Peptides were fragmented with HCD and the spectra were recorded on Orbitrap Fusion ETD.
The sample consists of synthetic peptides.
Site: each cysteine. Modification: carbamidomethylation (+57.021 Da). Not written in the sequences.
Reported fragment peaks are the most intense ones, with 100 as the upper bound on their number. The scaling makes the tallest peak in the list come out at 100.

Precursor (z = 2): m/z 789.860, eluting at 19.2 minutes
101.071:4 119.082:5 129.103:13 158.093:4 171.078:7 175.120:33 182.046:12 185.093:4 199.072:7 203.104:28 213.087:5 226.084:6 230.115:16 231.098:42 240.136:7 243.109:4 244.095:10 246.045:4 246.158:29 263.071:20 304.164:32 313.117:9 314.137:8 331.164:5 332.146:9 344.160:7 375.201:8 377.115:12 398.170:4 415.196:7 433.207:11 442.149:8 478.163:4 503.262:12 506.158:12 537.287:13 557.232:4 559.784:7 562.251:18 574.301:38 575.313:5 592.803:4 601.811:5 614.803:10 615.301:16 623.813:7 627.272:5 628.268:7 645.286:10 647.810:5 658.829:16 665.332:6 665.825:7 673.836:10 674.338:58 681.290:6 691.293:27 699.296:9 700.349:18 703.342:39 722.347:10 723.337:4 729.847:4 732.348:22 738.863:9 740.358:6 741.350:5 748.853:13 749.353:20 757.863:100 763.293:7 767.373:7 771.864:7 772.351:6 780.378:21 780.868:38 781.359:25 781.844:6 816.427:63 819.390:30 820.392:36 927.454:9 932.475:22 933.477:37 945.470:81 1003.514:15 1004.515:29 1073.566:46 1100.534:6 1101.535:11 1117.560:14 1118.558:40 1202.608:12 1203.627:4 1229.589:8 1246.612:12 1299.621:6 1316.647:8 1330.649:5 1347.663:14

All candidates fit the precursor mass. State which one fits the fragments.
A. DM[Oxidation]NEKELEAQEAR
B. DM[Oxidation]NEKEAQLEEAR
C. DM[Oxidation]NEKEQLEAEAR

Option A, DM[Oxidation]NEKELEAQEAR.

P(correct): 99%
Ion assignments:
y(1): 175.120
y(2): 246.158
y(3): 375.201
y(4): 503.262
y(5): 574.301
y(6): 703.342
y(7): 816.427
y(8): 945.470
y(9): 1073.566
y(9)^2: 537.287
y(10): 1202.608
y(10)^2: 601.811
y(11): 1316.647
y(11)^2: 658.829
y(12)^2: 732.348
b(2): 263.071
b(3): 377.115
b(4): 506.158
b(6): 763.293
y(1)-NH3: 158.093
y(8)-H2O: 927.454
y(10)-H2O^2: 592.803
y(11)-NH3: 1299.621
y(12)-CH4SO^2: 700.349
y(12)-H2O^2: 723.337
b(2)-CH4SO: 199.072
b(3)-CH4SO: 313.117
b(6)-CH4SO: 699.296
a(4): 478.163
precursor-CH4SO^2: 757.863
imm. Q: 101.071
y(5) isotope: 575.313
y(10) isotope: 1203.627
Further peaks fit a co-eluting peptide: TETQNALKEEEER (2+), giving b(2) 231.098, y(2) 304.164, b(3) 332.146, y(3) 433.207, y(4) 562.251, b(6) 645.286, y(5) 691.293, y(6) 819.390, y(7) 932.475, y(8) 1003.514, y(9) 1117.560